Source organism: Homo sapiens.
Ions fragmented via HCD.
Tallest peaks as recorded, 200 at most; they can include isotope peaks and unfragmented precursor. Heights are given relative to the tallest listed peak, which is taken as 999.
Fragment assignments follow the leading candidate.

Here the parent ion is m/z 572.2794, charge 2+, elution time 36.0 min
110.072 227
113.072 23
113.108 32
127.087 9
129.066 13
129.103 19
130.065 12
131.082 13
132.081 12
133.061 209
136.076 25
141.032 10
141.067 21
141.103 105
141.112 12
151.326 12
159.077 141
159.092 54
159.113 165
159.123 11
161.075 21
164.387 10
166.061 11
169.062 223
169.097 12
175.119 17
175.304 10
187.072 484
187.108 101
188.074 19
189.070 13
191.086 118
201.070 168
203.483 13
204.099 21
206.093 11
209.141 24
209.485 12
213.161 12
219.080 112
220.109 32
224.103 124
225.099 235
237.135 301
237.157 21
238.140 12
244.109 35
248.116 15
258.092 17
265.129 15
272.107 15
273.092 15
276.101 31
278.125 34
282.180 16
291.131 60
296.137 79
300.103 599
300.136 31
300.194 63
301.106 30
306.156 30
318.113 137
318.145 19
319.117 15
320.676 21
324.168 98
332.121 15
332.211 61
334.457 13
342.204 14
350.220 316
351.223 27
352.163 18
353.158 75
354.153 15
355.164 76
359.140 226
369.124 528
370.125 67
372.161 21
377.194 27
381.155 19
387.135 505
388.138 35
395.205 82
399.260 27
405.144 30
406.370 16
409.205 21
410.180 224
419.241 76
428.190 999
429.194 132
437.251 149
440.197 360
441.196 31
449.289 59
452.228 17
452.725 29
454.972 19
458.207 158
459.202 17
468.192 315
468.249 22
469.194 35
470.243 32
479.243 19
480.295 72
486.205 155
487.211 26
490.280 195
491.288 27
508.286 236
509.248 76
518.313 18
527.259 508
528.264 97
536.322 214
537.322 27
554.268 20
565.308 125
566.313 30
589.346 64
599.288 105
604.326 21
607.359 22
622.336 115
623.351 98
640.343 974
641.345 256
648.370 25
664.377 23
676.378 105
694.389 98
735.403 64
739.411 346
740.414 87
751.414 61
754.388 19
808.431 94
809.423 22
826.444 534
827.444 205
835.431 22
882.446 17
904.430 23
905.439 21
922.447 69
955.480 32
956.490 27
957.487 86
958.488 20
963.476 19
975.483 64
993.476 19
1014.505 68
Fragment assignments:
133.061: y2
204.099: y3
291.131: y4
428.190: y5
527.259: y6
640.343: y7
320.676: y7^2+
739.411: y8
826.444: y9
957.487: y10
479.243: y10^2+
1014.505: y11
187.072: b2
318.113: b3
405.144: b4
410.180: y5-H2O
509.248: y6-H2O
622.336: y7-H2O
808.431: y9-H2O
470.243: y10-H2O^2+
169.062: b2-H2O
300.103: b3-H2O
387.135: b4-H2O
486.205: b5-H2O
599.288: b6-H2O
922.447: b9-H2O
993.476: b10-H2O
159.077: a2
129.066: int(AG)
159.113: int(SV-CO)
161.075: int(GM-CO)
169.097: int(SV-H2O)
187.108: int(SV)
189.070: int(GM)
191.086: int(MS-CO)
201.070: int(MS-H2O)
209.141: int(VH-CO)
213.161: int(VL)
219.080: int(MS)
225.099: int(HS)
237.135: int(VH)
258.092: int(GMS-H2O)
276.101: int(GMS)
278.125: int(HSA-H2O)
282.180: int(SVL-H2O)
296.137: int(HSA)
300.194: int(SVL)
306.156: int(VHS-H2O)
324.168: int(VHS)
350.220: int(LVH)
353.158: int(HSAG)
395.205: int(VHSA)
399.260: int(SVLV)
437.251: int(LVHS)
449.289: int(VLVH)
110.072: H immonium
188.074: b2 isotope
238.140: int(VH) isotope
301.106: b3-H2O isotope
319.117: b3 isotope
351.223: int(LVH) isotope
388.138: b4-H2O isotope
429.194: y5 isotope
487.211: b5-H2O isotope
528.264: y6 isotope
641.345: y7 isotope
740.414: y8 isotope
827.444: y9 isotope
958.488: y10 isotope
Leading candidate: EGMSVLVHSAGG (prob. 0.99)
PTMs: none; Molecular formula: C47H78N14O17S; Precursor error: +4.6 ppm; Intensity explained: 68%; Bond coverage: 10 of 11; Organism: Homo sapiens; Observed mass: 1142.544 Da; Order taken from the database: none